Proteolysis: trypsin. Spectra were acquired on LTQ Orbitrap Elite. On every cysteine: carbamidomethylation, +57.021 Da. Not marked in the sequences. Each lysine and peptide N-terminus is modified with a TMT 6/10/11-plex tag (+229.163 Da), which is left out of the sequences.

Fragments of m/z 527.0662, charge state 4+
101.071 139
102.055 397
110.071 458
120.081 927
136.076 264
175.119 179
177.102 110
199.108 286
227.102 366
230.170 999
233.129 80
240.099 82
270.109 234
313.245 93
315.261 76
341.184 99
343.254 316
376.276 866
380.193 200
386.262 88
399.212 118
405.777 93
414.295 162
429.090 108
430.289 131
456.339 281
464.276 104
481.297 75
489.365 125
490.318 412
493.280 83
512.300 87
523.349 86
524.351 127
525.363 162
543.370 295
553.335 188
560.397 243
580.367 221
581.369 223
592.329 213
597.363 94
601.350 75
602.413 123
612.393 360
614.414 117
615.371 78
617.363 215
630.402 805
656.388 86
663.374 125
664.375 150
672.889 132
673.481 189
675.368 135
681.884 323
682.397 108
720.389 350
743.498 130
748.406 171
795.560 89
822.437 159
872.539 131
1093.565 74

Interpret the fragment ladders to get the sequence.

The uncharged mass of the precursor at m/z 527.0662 (4+) is 2104.236 Da.

y ladder, read from the C-terminal end, beginning with water plus a proton (19.018):
y1 376.276: +357.258 = K(+229.16)
y2 490.318: +114.042 = N
y4 748.406: +258.088 = a gap consistent with E + E
Spacing between the final y ion and MH+: 1356.84 = an unread stretch

b series read N-terminus first; origin at a proton (1.007):
b1 343.254: +342.247 = L/I with the terminal +229.16
b2 456.339: +113.085 = L/I
b3 543.370: +87.031 = S
b4 630.402: +87.032 = S

From b 630.402, y 748.406 and the neutral mass: 727.44 = an unread stretch

Partial sequence: LLSS[727.44 Da][258.088 Da]NK. Read L as L or I.

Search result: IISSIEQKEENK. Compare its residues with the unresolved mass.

727.44 Da is IEQK(+229.16), whose residues add up to 727.443.
258.088 Da is EE, whose residues add up to 258.085.
Calculated mass 2104.235 Da; observed 2104.236 Da.

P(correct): 0.99
Peak labels: 101.071 [immonium Q], 102.055 [immonium E], 230.170 [intact tag], 315.261 [a1], 343.254 [b1], 376.276 [y1], 456.339 [b2], 490.318 [y2], 525.363 [b3-H2O], 543.370 [b3], 553.335 [y5++], 601.350 [y3-H2O], 612.393 [b4-H2O], 617.363 [y6++], 630.402 [b4], 681.884 [y7++], 748.406 [y4]